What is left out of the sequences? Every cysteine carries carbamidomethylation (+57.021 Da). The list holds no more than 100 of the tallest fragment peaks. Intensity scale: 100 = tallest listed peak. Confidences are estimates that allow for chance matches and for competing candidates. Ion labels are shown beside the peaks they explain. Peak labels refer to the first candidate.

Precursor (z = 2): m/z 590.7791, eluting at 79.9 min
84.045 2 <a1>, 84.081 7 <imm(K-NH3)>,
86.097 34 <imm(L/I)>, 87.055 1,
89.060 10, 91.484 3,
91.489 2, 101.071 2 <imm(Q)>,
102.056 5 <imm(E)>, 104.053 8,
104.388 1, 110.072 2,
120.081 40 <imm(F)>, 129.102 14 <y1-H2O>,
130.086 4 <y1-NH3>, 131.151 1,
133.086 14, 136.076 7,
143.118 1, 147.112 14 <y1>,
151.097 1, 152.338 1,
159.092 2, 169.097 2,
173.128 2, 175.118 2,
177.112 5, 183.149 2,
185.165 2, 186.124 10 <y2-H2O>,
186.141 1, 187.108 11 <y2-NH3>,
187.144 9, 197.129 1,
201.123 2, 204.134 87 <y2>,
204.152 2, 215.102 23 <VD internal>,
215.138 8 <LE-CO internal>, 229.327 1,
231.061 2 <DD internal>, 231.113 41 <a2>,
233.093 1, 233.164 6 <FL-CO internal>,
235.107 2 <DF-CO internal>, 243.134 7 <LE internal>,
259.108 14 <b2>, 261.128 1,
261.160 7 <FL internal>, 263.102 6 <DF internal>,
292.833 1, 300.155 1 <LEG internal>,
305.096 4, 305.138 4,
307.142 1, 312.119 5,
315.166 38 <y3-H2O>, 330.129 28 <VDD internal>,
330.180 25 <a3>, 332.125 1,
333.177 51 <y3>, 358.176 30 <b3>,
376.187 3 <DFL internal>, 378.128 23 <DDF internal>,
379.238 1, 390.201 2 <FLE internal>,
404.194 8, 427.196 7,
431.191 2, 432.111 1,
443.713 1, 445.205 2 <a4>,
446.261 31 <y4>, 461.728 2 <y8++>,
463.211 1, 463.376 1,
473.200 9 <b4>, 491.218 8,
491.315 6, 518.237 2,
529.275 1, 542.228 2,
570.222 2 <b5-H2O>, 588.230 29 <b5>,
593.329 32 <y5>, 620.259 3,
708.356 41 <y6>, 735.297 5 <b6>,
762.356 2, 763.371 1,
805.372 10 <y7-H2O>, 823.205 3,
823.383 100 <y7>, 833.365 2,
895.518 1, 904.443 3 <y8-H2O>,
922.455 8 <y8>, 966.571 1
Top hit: [Gln->pyro-Glu]-QFVDDFLEGK (almost certain, 99%)
Molecular formula: C55H77N11O18 | Bond coverage: 8 of 9 | Source protein: Protein disulfide-isomerase (PSYICH_LOCUS9341, A0A9P0GF67) | Precursor neutral mass: 1179.544 Da

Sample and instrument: Sample: Psylliodes chrysocephalus. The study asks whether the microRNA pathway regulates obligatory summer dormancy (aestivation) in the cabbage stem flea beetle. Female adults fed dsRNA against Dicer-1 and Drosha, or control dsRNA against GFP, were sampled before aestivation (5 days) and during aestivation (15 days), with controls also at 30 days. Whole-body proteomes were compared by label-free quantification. Recorded for this sample: material: whole body, adult females (pool of 4). The protease used was trypsin. The peptide ions were fragmented by HCD; the mass spectrometer was Q Exactive.